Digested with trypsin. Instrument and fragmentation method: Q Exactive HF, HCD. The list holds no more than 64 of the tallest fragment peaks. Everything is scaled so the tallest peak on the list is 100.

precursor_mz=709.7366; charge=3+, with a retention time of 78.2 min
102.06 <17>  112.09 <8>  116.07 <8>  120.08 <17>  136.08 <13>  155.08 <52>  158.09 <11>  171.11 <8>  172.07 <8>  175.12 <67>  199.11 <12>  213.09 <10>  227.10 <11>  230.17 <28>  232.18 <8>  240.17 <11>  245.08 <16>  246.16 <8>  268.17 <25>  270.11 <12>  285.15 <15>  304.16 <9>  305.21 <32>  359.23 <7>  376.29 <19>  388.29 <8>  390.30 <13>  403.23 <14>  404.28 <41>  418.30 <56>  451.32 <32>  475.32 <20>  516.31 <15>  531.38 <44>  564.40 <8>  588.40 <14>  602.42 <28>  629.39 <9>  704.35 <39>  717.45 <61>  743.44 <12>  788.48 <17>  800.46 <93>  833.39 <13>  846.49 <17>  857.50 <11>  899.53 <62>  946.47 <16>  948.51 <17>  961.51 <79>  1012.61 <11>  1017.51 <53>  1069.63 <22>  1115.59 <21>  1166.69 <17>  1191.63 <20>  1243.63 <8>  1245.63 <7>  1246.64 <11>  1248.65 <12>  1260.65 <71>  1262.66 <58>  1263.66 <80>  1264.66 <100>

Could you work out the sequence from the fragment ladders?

The precursor, m/z 709.7366 with charge state 3+, has neutral mass 2126.188 Da.

We read the y series from the C-terminus, starting from water plus a proton (19.018):
y1 175.12: +156.10 = R
y2 304.16: +129.04 = E
y3 403.23: +99.07 = V
y4 516.31: +113.08 = L/I
y5 629.39: +113.08 = L/I
y6 743.44: +114.05 = N
y7 800.46: +57.02 = G
y8 899.53: +99.07 = V
y9 1012.61: +113.08 = L/I
y10 1069.63: +57.02 = G
y11 1166.69: +97.06 = P
The gap from the last y ion to the whole peptide (MH+) is 960.51, which corresponds to an open gap

b ions: N-terminus first, starting mass one proton (1.007):
b1 418.30: +417.29 = L/I with the terminal +304.21
b2 531.38: +113.08 = L/I
b3 602.42: +71.04 = A
b4 717.45: +115.03 = D
b5 846.49: +129.04 = E
b6 961.51: +115.02 = D
b8 1115.59: +154.08 = a gap that may be G + P (this step gives no order)

Result: [TMTpro]-LLADEDPGLVGNLLVER, 2126.191 Da (calculated). The mass differences alone cannot distinguish L from I.

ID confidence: very strong
Peaks accounted for: 102.06 (imm. E) | 112.09 (imm. R-NH3) | 158.09 (y1-NH3) | 175.12 (y1) | 268.17 (int PGL) | 270.11 (int DPG) | 285.15 (int GNL) | 304.16 (y2) | 305.21 (cleaved tag) | 390.30 (a1) | 403.23 (y3) | 418.30 (b1) | 516.31 (y4) | 531.38 (b2) | 602.42 (b3) | 629.39 (y5) | 717.45 (b4) | 743.44 (y6) | 800.46 (y7) | 846.49 (b5) | 899.53 (y8) | 961.51 (b6) | 1012.61 (y9) | 1069.63 (y10) | 1115.59 (b8) | 1166.69 (y11)